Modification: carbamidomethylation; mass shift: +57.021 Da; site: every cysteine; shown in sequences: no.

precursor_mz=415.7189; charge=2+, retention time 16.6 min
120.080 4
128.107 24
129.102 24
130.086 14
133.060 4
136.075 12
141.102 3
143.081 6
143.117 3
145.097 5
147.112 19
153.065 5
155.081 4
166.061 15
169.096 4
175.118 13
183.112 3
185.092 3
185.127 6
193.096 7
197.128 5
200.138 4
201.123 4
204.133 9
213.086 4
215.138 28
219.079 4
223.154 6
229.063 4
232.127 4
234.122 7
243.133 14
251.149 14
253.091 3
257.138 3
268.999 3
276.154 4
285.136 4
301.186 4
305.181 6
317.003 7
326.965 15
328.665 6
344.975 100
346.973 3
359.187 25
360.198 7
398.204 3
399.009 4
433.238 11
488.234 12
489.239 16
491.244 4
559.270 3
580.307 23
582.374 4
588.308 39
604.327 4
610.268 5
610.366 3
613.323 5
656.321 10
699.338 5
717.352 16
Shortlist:
#1 LEVEQGR (almost certain)
Chemical formula: C34H59N11O13; Monoisotopic mass: 829.4294 Da; Mass error: -7.4 ppm; Bonds covered: 5 of 6; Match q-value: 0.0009; Stretches of unproven order: Q5-G6
Matched peaks:
| m/z | ion |
|---|---|
| 175.118 | y1 |
| 360.198 | y3 |
| 489.239 | y4 |
| 588.308 | y5 |
| 717.352 | y6 |
| 243.133 | b2 |
| 656.321 | b6 |
| 699.338 | y6-H2O |
| 215.138 | a2 |

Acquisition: Origin (species): Mus musculus. Recorded for this sample: strain: C57BL/6J; material: quadriceps muscle; extract: multiplexed kinase inhibitor bead enrichment. Protease: trypsin. Recorded with HCD fragmentation (instrument: Q Exactive HF).